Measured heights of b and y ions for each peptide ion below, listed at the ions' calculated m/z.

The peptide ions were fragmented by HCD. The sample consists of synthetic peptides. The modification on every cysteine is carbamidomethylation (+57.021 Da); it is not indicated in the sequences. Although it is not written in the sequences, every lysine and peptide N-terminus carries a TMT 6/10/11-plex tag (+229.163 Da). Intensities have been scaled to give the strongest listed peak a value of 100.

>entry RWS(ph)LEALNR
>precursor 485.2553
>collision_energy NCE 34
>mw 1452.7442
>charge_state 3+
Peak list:
(175.119 : 99)[y1] (193.639 : 47)[b1^2+] (286.679 : 16)[b2^2+] (289.162 : 22)[y2] (370.178 : 14)[b3^2+] (386.271 : 27)[b1] (402.246 : 49)[y3] (473.283 : 97)[y4]
(491.241 : 47)[b5^2+] (526.760 : 25)[b6^2+] (583.302 : 9)[b7^2+] (602.326 : 100)[y5] (715.410 : 59)[y6]
//

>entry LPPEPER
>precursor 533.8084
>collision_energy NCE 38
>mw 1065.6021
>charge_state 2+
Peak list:
(175.119 : 49)[y1] (314.158 : 3)[y5^2+] (343.254 : 98)[b1] (362.685 : 14)[y6^2+] (401.214 : 56)[y3] (440.307 : 6)[b2] (530.257 : 3)[y4] (627.310 : 12)[y5]
(666.402 : 33)[b4] (724.362 : 100)[y6] (892.498 : 6)[b6]
//

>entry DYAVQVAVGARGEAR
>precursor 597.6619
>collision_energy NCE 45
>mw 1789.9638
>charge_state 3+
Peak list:
(175.119 : 40)[y1] (246.156 : 45)[y2] (345.197 : 32)[b1] (358.694 : 2)[y7^2+] (375.199 : 1)[y3] (408.228 : 2)[y8^2+] (432.220 : 12)[y4] (443.746 : 2)[y9^2+]
(493.281 : 2)[y10^2+] (508.260 : 39)[b2] (557.310 : 2)[y11^2+] (579.298 : 100)[b3] (588.321 : 1)[y5] (606.844 : 3)[y12^2+] (659.358 : 5)[y6] (678.366 : 53)[b4]
(680.383 : 3)[b11^2+] (716.380 : 3)[y7] (723.894 : 6)[y14^2+] (773.415 : 4)[b13^2+] (806.425 : 34)[b5] (815.448 : 2)[y8] (886.485 : 5)[y9] (905.493 : 5)[b6]
(976.530 : 4)[b7] (985.554 : 3)[y10] (1113.612 : 2)[y11]
//

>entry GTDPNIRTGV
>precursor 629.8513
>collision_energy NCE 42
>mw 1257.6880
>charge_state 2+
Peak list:
(118.086 : 1)[y1] (175.108 : 3)[y2] (276.155 : 3)[y3] (287.192 : 5)[b1] (388.239 : 7)[b2] (432.257 : 3)[y4] (492.277 : 4)[b7^2+] (503.266 : 100)[b3]
(545.341 : 3)[y5] (571.312 : 2)[b9^2+] (600.319 : 5)[b4] (659.383 : 1)[y6] (714.362 : 23)[b5] (756.436 : 94)[y7] (827.446 : 3)[b6]
//

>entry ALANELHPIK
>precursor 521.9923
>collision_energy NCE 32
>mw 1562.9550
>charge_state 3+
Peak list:
(293.710 : 13)[y3^2+] (301.207 : 2)[b1] (362.239 : 13)[y4^2+] (376.276 : 17)[y1] (414.291 : 3)[b2] (418.781 : 2)[y5^2+] (485.328 : 4)[b3] (489.360 : 9)[y2]
(489.782 : 19)[b7^2+] (538.309 : 1)[b8^2+] (586.413 : 100)[y3] (599.371 : 9)[b4] (723.471 : 4)[y4] (728.414 : 44)[b5] (841.498 : 53)[b6] (978.557 : 4)[b7]
//